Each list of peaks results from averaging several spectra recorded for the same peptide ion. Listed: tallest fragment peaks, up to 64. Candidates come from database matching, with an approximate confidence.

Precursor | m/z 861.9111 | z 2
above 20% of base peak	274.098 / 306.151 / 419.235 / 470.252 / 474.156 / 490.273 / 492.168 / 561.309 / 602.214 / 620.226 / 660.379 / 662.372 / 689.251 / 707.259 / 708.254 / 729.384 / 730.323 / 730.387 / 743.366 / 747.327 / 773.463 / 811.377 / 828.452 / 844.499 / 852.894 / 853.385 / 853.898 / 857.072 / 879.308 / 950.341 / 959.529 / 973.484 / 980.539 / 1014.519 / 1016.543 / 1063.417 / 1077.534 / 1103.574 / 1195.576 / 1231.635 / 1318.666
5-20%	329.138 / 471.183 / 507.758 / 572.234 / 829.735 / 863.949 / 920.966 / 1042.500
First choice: TGDMSQSGDAIVAALMR (99%)
Molecular formula: C69H119N21O26S2
Monoisotopic mass: 1721.8077 Da
Explained intensity: 66%
Backbone bonds with an ion: 14 of 16
Residues the ladder does not order: G2-D3, M16-R17
Assigned peaks: b3 = 274.098; y2 = 306.151; y3 = 419.235; b5-H2O = 474.156; y4 = 490.273; b5 = 492.168; y5 = 561.309; b6-H2O = 602.214; b6 = 620.226; y6 = 660.379; b7-H2O = 689.251; b7 = 707.259; b7 isotope = 708.254; y7 = 773.463; y16^2 = 811.377; y8 = 844.499; parent-H2O^2 = 852.894; parent-NH3^2 = 853.385; parent-NH3^2 isotope = 853.898; b9 = 879.308; b10 = 950.341; y9 = 959.529; y10 = 1016.543; b11 = 1063.417; y11 = 1103.574; y12 = 1231.635; y13 = 1318.666

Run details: The sample was taken from Zea mays. How were the ions fragmented? By CID.